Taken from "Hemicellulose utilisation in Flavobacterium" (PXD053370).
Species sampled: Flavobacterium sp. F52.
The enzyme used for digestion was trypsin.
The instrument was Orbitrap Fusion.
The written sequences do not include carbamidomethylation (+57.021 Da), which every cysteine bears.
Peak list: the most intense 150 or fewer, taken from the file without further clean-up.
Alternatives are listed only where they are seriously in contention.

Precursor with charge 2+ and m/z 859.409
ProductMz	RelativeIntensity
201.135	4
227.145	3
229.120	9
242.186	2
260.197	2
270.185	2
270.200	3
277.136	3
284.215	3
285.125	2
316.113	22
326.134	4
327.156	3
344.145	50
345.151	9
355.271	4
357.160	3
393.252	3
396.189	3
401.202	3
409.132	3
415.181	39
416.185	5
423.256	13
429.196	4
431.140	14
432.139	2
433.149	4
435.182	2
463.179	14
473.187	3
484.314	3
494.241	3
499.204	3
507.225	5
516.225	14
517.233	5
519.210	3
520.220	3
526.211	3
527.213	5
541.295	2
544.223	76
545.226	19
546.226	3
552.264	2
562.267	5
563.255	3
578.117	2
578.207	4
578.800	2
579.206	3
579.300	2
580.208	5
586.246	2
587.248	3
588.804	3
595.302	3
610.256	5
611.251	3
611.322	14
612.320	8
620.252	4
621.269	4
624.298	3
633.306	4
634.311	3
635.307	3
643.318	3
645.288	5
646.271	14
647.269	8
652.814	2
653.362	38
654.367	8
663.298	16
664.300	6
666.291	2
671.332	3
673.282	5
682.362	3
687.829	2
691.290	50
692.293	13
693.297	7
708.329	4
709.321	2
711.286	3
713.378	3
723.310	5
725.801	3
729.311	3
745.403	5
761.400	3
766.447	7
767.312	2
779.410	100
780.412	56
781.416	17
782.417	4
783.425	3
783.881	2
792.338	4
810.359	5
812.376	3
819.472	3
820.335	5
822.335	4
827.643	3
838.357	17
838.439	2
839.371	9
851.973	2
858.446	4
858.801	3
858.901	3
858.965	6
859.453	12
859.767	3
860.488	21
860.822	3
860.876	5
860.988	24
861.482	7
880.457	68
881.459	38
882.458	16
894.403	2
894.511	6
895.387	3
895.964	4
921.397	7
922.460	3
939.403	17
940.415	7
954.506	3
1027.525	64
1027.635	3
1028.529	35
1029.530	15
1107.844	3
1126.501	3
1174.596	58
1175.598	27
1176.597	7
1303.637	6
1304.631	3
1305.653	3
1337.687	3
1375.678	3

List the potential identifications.
#1 DLDAEFFTPAGMYIK 99%

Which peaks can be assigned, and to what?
[(260.20, "y2 +IK"), (423.26, "y3 +Y"), (611.32, "y5 +GM"), (682.36, "y6 +A"), (779.41, "y7 +P"), (880.46, "y8 +T"), (1027.53, "y9 +F"), (1174.60, "y10 +F"), (1303.64, "y11 +E"), (229.12, "b2 +DL"), (344.15, "b3 +D"), (415.18, "b4 +A"), (544.22, "b5 +E"), (691.29, "b6 +F"), (838.36, "b7 +F"), (939.40, "b8 +T"), (242.19, "y2-H2O"), (578.80, "y10-H2O 2+"), (643.32, "y11-H2O 2+"), (326.13, "b3-H2O"), (526.21, "b5-H2O"), (673.28, "b6-H2O"), (921.40, "b8-H2O"), (663.30, "a6"), (810.36, "a7"), (316.11, "int(DAE)"), (357.16, "int(PAGM)"), (396.19, "int(FFT)"), (429.20, "int(LDAE)"), (463.18, "int(DAEF)"), (520.22, "int(PAGMY)"), (633.31, "int(PAGMYI)"), (345.15, "b3 iso1"), (416.19, "b4 iso1"), (545.23, "b5 iso1"), (546.23, "b5 iso2"), (579.30, "y10-H2O 2+ iso1"), (612.32, "y5 iso1"), (634.31, "int(PAGMYI) iso1"), (664.30, "a6 iso1"), (692.29, "b6 iso1"), (693.30, "b6 iso2"), (780.41, "y7 iso1"), (781.42, "y7 iso2"), (782.42, "y7 iso3"), (881.46, "y8 iso1"), (882.46, "y8 iso2"), (1028.53, "y9 iso1"), (1029.53, "y9 iso2"), (1175.60, "y10 iso1"), (1176.60, "y10 iso2"), (1304.63, "y11 iso1")]

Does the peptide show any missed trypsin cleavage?
No.

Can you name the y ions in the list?
y2, y3, y5, y6, y7, y8, y9, y10 and y11.